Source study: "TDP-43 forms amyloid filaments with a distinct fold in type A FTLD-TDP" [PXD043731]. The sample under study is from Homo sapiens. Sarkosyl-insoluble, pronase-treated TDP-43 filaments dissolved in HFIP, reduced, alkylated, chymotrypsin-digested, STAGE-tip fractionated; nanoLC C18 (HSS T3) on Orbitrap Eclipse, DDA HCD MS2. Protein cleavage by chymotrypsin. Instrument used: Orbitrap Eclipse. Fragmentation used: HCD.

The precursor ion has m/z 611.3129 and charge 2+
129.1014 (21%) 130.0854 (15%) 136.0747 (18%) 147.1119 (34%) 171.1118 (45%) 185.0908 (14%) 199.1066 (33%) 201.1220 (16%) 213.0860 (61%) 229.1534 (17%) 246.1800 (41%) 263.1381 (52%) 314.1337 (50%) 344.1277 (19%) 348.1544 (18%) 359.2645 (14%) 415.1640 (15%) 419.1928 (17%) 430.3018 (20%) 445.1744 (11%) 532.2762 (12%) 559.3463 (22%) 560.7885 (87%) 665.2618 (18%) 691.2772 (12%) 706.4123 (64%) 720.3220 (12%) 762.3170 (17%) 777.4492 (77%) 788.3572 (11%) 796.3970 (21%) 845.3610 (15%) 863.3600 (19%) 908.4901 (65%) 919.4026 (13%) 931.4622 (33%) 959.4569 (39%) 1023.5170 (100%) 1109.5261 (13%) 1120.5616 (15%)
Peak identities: y1-18 = 129.1014, y1-17 = 130.0854, y1 = 147.1119, a2 = 171.1118, PD-28 internal = 185.0908, b2 = 199.1066, PD internal = 213.0860, y2-17 = 229.1534, y2 = 246.1800, b3 = 314.1337, PDM internal = 344.1277, AFE internal = 348.1544, y3 = 359.2645, PDMA internal = 415.1640, AFEA internal = 419.1928, y4 = 430.3018, b4 = 445.1744, y5 = 559.3463, y10^2 = 560.7885, PDMAFE internal = 691.2772, y6 = 706.4123, y7 = 777.4492, b8 = 863.3600, y8 = 908.4901, y9 = 1023.5170, y10 = 1120.5616
Candidates:
1) TPDMAFEAIVK, probability 0.99
Error: +0.1 ppm
Intensity explained: 76%
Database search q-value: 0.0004
Peptide ends: one end was not made by the enzyme
Order taken from the database: none